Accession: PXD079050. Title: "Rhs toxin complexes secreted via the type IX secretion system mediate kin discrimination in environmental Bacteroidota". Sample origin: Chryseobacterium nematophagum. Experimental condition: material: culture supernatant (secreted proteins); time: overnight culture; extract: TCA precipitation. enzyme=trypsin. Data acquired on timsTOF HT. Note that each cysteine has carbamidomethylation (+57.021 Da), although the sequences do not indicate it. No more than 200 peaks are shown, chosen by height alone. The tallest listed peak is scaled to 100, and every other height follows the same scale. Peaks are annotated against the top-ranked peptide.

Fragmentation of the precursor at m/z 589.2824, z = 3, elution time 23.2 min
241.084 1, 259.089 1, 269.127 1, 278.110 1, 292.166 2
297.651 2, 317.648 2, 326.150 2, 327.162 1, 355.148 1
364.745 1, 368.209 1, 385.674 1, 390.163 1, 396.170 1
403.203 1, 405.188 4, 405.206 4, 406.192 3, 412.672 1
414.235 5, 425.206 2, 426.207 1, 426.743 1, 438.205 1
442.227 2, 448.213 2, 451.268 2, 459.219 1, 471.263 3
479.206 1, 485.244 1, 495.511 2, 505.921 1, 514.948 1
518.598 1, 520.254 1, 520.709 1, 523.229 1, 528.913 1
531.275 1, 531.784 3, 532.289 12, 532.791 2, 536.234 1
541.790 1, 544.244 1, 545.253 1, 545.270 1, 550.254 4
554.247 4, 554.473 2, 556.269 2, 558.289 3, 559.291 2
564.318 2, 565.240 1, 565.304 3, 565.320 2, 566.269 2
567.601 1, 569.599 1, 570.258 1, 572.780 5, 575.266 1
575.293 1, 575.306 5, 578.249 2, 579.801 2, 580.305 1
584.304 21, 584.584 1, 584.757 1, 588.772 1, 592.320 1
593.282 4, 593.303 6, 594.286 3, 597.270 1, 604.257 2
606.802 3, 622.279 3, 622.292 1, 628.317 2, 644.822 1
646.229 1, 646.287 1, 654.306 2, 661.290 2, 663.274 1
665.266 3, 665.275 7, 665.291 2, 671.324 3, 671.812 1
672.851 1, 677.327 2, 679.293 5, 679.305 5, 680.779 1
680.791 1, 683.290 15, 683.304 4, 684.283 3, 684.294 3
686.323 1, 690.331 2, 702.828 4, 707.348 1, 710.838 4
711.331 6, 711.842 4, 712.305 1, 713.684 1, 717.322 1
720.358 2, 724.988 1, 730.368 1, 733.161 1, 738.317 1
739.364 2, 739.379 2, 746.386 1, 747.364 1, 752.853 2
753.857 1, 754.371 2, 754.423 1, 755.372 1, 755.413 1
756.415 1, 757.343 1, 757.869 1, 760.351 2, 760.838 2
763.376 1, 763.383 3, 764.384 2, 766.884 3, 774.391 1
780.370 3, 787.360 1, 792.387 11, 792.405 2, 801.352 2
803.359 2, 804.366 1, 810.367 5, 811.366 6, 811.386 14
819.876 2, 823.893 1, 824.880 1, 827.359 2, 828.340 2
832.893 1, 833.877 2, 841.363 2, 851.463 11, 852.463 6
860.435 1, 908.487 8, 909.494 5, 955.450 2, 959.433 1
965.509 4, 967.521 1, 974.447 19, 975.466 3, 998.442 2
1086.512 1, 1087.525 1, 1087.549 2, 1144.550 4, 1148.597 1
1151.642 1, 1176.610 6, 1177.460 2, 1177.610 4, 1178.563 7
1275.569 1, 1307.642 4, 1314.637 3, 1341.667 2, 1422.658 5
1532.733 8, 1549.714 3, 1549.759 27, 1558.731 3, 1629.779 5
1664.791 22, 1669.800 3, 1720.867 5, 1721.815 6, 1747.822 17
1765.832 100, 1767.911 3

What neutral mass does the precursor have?
1764.825 Da; that is (m/z − 1.00728) times 3.

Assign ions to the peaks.
mz,ion
425.206,y3
554.247,y4
683.290,y5
811.386,y6
974.447,y7
1087.549,y8
1144.550,y9
572.780,y9++
1307.642,y10
654.306,y10++
711.331,y11++
1549.759,y12
1664.791,y13
832.893,y13++
459.219,b4
622.279,b5
679.305,b6
792.387,b7
955.450,b8
606.802,b10++
671.324,b11++
752.853,b12++
810.367,b13++
536.234,y4-H2O
665.275,y5-H2O
479.206,y7-NH3++
702.828,y11-NH3++
1532.733,y12-NH3
766.884,y12-NH3++
823.893,y13-H2O++
327.162,b3-H2O
661.290,b6-H2O
774.391,b7-H2O
801.352,b13-H2O++
594.286,a5
1765.832,parent
550.254,internal-YKEE
426.207,y3 13C
684.294,y5 13C

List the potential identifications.
TDKNYGIYKEEYDK (99%)